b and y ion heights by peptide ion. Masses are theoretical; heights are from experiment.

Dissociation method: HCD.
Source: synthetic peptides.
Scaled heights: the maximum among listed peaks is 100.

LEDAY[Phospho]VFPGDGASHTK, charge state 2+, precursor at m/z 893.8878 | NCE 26
243.134,4 (b_2+);248.160,2 (y_2+);358.161,6 (b_3+);429.198,6 (b_4+);472.251,3 (y_4+);600.310,10 (y_6+);672.228,21 (b_5+);679.792,2 (y_12++);715.311,8 (y_13++);771.296,21 (b_6+)
772.358,8 (y_8+);772.825,15 (y_14++);837.346,2 (y_15++);869.411,100 (y_9+);918.365,20 (b_7+);1016.480,42 (y_10+);1115.548,19 (y_11+);1187.466,1 (b_10+);1358.578,7 (y_12+);1429.615,1 (y_13+)
1544.642,2 (y_14+)

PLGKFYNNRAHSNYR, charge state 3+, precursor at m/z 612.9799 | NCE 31
175.119,5 (y_1+);211.144,13 (b_2+);268.166,5 (b_3+);396.261,3 (b_4+);452.225,1 (y_3+);509.252,1 (y_8++);539.257,2 (y_4+);566.274,3 (y_9++);647.805,17 (y_10++);676.316,1 (y_5+)
721.340,42 (y_11++);747.353,1 (y_6+);785.387,10 (y_12++);813.898,100 (y_13++);870.440,31 (y_14++)

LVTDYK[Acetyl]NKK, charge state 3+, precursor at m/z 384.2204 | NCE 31
147.113,100 (y_1+);213.160,28 (b_2+);275.208,86 (y_2+);361.713,62 (y_5++);389.251,27 (y_3+);419.227,38 (y_6++);469.751,78 (y_7++);519.285,22 (y_8++);559.356,33 (y_4+);722.420,85 (y_5+)
837.446,48 (y_6+);938.494,20 (y_7+)

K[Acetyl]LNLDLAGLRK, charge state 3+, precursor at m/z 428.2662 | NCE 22
147.113,2 (y_1+);237.163,7 (y_4++);272.682,18 (y_5++);284.197,16 (b_2+);303.214,1 (y_2+);313.679,4 (b_5++);329.224,37 (y_6++);370.221,4 (b_6++);386.737,4 (y_7++);398.240,7 (b_3+)
405.740,3 (b_7++);416.298,2 (y_3+);443.279,8 (y_8++);473.319,47 (y_4+);500.301,100 (y_9++);511.324,11 (b_4+);544.357,32 (y_5+);556.843,43 (y_10++);568.843,2 (b_10++);626.351,49 (b_5+)
657.441,7 (y_6+);739.435,18 (b_6+);772.468,5 (y_7+)

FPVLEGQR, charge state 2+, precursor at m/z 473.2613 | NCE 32
175.119,6 (y_1+);245.128,22 (b_2+);344.197,7 (b_3+);360.199,21 (y_3+);399.727,64 (y_7++);457.281,2 (b_4+);489.242,35 (y_4+);602.326,100 (y_5+);701.394,74 (y_6+);798.447,27 (y_7+)

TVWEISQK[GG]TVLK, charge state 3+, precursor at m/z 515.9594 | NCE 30
147.113,41 (y_1+);201.123,100 (b_2+);260.197,34 (y_2+);351.729,2 (y_5++);359.265,13 (y_3+);387.203,8 (b_3+);415.758,5 (y_6++);459.274,20 (y_7++);460.313,34 (y_4+);515.816,37 (y_8++)
516.245,19 (b_4+);580.338,8 (y_9++);629.329,4 (b_5+);673.377,88 (y_10++);702.451,38 (y_5+);722.912,3 (y_11++);830.509,21 (y_6+);917.541,88 (y_7+);1030.625,73 (y_8+);1086.558,4 (b_8+)
1159.668,22 (y_9+)

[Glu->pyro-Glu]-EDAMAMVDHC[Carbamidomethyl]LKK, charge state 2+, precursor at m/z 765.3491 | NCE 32
147.113,24 (y_1+);275.208,20 (y_2+);298.103,34 (b_3+);388.292,7 (y_3+);400.708,1 (y_6++);429.144,100 (b_4+);450.242,4 (y_7++);500.181,98 (b_5+);515.762,18 (y_8++);548.323,22 (y_4+)
551.281,24 (y_9++);616.801,12 (y_10++);631.221,14 (b_6+);652.320,10 (y_11++);685.381,50 (y_5+);709.833,1 (y_12++);730.290,2 (b_7+);800.408,46 (y_6+);845.317,1 (b_8+);899.477,45 (y_7+)
982.376,5 (b_9+);1030.517,44 (y_8+);1101.554,34 (y_9+);1142.406,9 (b_10+);1232.595,3 (y_10+);1255.490,10 (b_11+);1303.632,1 (y_11+);1383.585,5 (b_12+)

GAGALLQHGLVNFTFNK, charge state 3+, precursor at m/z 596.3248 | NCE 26
129.066,14 (b_2+);186.087,8 (b_3+);257.124,11 (b_4+);261.156,3 (y_2+);370.208,6 (b_5+);385.695,2 (y_6++);408.224,3 (y_3+);435.229,2 (y_7++);459.761,2 (b_10++);483.293,2 (b_6+)
509.272,5 (y_4+);588.812,9 (y_10++);652.841,8 (y_11++);656.340,5 (y_5+);709.383,35 (y_12++);765.925,55 (y_13++);770.383,13 (y_6+);801.444,12 (y_14++);805.432,1 (b_9+);820.931,2 (b_16++)
829.954,100 (y_15++);869.452,8 (y_7+);918.516,4 (b_10+);1017.584,2 (b_11+);1039.557,6 (y_9+);1176.616,4 (y_10+)

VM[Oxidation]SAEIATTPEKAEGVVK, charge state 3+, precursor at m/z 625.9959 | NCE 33
147.113,29 (y_1+);246.181,24 (y_2+);247.111,41 (b_2+);334.143,12 (b_3+);365.727,2 (y_7++);402.271,13 (y_4+);405.180,2 (b_4+);478.774,45 (y_9++);529.298,11 (y_10++);531.314,9 (y_5+)
534.223,8 (b_5+);579.822,9 (y_11++);602.351,19 (y_6+);615.340,26 (y_12++);647.307,7 (b_6+);671.882,29 (y_13++);730.446,15 (y_7+);736.404,19 (y_14++);771.922,14 (y_15++);815.438,54 (y_16++)
859.488,9 (y_8+);888.956,10 (y_17++);956.541,100 (y_9+);1057.589,25 (y_10+);1158.636,34 (y_11+);1229.674,32 (y_12+);1342.758,5 (y_13+)

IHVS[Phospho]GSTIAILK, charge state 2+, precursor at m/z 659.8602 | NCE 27
147.113,23 (y_1+);251.150,96 (b_2+);260.197,34 (y_2+);350.219,31 (b_3+);373.281,7 (y_3+);444.318,11 (y_4+);473.723,7 (b_9++);517.217,5 (b_4+);530.265,4 (b_10++);603.318,100 (y_11++)
658.450,3 (y_6+);762.318,4 (b_7+);802.503,16 (y_8+);875.402,7 (b_8+);946.439,27 (b_9+);969.502,32 (y_9+);1059.523,20 (b_10+);1068.570,33 (y_10+);1172.608,9 (b_11+)

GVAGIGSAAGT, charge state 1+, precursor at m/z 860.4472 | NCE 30
228.134,24 (b_3+);248.124,13 (y_3+);285.156,100 (b_4+);319.161,14 (y_4+);398.240,29 (b_5+);455.261,12 (b_6+);463.215,31 (y_6+);542.293,23 (b_7+);576.299,16 (y_7+);613.330,42 (b_8+)
633.320,24 (y_8+);684.367,26 (b_9+);704.357,25 (y_9+)

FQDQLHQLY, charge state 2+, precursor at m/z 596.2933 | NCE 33
182.081,65 (y_1+);276.134,100 (b_2+);295.165,20 (y_2+);385.185,18 (b_6++);391.161,24 (b_3+);423.224,18 (y_3+);449.214,48 (b_7++);505.756,5 (b_8++);519.220,10 (b_4+);522.759,3 (y_8++)
560.283,63 (y_4+);632.304,10 (b_5+);673.367,13 (y_5+);769.363,30 (b_6+);801.425,10 (y_6+);897.421,25 (b_7+);916.452,62 (y_7+);1044.511,7 (y_8+)